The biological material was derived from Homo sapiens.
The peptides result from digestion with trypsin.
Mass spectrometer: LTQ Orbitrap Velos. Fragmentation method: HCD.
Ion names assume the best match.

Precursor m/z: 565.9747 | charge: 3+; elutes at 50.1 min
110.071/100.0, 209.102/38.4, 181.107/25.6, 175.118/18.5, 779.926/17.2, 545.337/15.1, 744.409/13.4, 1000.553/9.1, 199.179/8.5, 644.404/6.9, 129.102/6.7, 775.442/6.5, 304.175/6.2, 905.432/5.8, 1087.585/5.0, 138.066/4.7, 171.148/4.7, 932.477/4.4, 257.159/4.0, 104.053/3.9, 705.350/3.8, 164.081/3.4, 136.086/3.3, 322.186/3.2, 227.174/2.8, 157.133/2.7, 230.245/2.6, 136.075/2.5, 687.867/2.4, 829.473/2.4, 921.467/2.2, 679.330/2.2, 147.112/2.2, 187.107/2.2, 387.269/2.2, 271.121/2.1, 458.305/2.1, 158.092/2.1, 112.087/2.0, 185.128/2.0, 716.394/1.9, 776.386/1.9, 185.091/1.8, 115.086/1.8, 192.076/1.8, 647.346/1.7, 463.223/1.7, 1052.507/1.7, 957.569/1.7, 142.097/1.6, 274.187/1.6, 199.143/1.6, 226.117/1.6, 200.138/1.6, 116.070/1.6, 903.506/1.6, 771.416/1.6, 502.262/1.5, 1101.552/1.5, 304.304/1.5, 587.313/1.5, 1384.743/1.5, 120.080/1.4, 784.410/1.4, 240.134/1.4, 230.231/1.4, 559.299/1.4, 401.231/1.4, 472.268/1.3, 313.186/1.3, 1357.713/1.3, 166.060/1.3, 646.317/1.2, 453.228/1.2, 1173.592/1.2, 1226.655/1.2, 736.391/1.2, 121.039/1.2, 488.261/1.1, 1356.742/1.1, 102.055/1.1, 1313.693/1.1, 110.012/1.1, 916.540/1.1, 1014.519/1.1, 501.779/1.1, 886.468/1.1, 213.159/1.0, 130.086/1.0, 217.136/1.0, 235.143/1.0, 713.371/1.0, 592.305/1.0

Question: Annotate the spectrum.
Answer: y1 +R = 175.118 | y2 +V = 274.187 | y3 +I = 387.269 | y4 +A = 458.305 | y5 +S = 545.337 | y6 +V = 644.404 | y7 +M = 775.442 | y8 +Q = 903.506 | y9 +P = 1000.553 | y10 +S = 1087.585 | y12 2+ +MR = 687.867 | y13 2+ +I = 744.409 | y14 2+ +A = 779.926 | b2 +HA = 209.102 | b3 +I = 322.186 | b4 +M = 453.228 | b8 = 921.467 | b9 +M = 1052.507 | y1-NH3 = 158.092 | y2-NH3 = 257.159 | y8-NH3 = 886.468 | y11-NH3 = 1226.655 | y14-NH3 2+ = 771.416 | b3-H2O = 304.175 | b5-NH3 = 592.305 | b6-NH3 = 679.330 | b7-NH3 = 776.386 | b12-H2O 2+ = 646.317 | a2 = 181.107 | int(AI-CO) = 157.133 | int(SP) = 185.091 | int(AI) = 185.128 | int(VS) = 187.107 | int(IV) = 213.159 | int(PQ) = 226.117 | int(IMR) = 401.231 | int(AIMR) = 472.268 | int(IMRS) = 488.261 | imm M = 104.053 | imm H = 110.071 | imm R-NH3 = 112.087

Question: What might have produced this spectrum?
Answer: HAIMRSPQMVSAIVR
Confidence: 0.99

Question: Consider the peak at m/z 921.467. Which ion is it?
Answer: m/z 921.467, ion b8, the first 8 residues (HAIMRSPQ), charge 1+.

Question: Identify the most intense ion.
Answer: The peak at m/z 110.071 belongs to imm H, i.e. the immonium ion of histidine.

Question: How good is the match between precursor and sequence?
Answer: Referenced to the computed m/z of 565.9764, the error is -2.9 ppm.